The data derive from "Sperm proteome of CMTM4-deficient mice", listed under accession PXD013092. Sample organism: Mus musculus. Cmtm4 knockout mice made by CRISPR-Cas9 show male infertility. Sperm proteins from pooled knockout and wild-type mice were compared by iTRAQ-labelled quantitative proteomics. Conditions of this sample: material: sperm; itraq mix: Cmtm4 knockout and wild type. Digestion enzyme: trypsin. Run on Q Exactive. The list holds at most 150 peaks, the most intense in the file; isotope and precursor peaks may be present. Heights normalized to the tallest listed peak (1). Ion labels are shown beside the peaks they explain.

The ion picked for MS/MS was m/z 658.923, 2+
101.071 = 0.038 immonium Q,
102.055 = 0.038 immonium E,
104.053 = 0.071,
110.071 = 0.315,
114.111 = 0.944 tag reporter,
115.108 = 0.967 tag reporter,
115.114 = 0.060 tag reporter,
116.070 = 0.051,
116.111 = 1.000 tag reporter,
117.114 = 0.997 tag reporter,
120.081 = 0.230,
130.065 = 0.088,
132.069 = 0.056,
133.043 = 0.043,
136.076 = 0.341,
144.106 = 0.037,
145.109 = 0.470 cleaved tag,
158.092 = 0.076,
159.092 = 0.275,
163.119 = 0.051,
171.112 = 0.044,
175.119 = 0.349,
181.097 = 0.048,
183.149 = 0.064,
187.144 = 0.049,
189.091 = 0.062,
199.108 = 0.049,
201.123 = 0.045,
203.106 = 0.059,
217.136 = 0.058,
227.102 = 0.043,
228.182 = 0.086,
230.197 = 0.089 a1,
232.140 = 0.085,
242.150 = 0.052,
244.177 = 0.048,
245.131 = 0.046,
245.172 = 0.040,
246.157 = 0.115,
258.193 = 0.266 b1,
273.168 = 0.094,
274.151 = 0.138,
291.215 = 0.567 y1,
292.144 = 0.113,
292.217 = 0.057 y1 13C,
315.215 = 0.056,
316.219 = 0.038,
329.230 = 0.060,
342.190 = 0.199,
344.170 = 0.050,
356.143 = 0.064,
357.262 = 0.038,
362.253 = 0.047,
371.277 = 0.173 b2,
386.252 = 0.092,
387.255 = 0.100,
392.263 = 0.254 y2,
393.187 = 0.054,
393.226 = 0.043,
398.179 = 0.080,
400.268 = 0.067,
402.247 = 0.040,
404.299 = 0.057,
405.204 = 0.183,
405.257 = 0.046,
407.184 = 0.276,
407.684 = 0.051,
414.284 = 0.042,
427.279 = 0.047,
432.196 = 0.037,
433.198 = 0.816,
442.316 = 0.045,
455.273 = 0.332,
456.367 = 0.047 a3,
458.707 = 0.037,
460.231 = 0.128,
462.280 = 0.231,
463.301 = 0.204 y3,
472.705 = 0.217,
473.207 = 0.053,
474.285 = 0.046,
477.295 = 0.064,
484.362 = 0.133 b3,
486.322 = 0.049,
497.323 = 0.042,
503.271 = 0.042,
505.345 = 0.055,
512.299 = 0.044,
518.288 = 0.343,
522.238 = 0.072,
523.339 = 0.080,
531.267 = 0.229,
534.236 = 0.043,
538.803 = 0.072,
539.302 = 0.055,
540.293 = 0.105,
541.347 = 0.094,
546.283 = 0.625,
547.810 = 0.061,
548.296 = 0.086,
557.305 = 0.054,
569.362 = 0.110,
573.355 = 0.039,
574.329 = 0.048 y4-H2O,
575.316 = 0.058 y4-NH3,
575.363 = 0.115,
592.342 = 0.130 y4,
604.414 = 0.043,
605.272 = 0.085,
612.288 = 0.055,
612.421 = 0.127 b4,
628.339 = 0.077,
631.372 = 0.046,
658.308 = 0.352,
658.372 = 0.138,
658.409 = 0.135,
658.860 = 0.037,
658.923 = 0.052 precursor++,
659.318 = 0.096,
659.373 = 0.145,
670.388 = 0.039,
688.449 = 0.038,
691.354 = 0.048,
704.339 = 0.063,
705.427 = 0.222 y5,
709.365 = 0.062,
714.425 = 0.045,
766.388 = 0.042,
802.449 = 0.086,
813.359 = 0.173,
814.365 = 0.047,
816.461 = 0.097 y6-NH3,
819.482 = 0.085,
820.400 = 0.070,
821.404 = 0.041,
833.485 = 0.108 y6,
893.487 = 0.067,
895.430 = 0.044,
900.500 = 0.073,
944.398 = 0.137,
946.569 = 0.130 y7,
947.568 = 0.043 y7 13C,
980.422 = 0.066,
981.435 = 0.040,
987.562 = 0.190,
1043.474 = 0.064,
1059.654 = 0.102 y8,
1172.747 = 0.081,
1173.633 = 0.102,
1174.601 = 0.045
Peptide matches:
1. [+144.1021]-LLLQLEATK[+144.1021]: 99%
PTMs: an iTRAQ 4-plex tag on the N-terminus and an iTRAQ 4-plex tag on K9 | Formula: C55[13C]6H109N13[15N]2O16 | Calculated mass: 1315.8319 Da | Explained intensity: 37% | Cleavages seen: 8 of 8 | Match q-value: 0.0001 | Protein: Dynactin subunit 2 (Dctn2, Q99KJ8) | Position in protein: 177-185